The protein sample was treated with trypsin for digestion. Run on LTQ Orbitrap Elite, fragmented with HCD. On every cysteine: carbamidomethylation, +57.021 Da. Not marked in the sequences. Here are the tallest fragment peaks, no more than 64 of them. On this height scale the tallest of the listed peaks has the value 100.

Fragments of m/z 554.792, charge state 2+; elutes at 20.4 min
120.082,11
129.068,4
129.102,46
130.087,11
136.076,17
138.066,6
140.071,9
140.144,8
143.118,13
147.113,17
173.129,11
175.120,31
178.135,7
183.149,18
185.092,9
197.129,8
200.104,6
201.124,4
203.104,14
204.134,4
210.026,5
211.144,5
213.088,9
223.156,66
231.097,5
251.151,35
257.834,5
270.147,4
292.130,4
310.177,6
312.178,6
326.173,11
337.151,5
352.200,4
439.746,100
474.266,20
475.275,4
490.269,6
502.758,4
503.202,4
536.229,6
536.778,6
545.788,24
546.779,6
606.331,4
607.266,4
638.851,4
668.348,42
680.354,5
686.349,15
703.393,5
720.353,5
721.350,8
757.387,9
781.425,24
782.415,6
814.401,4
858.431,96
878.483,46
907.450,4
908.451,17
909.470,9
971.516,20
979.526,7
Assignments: 175.120 = y1 | 223.156 = a2 | 251.151 = b2 | 270.147 = int. TAP | 326.173 = int. PDI | 352.200 = b3 | 474.266 = y4 | 545.788 = prec-H2O++ | 686.349 = y6 | 757.387 = y7 | 858.431 = y8 | 971.516 = y9
Best match: HITAPDIADR (prob. 0.99)
Modified residues: none
Molecular formula: C47H77N15O16
Monoisotopic mass: 1107.5673 Da
Share of listed intensity explained: 36%
Bond coverage: 6 of 9
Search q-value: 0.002
Observed mass: 1107.569 Da
Residues the ladder does not order: P5-D6, I7-D9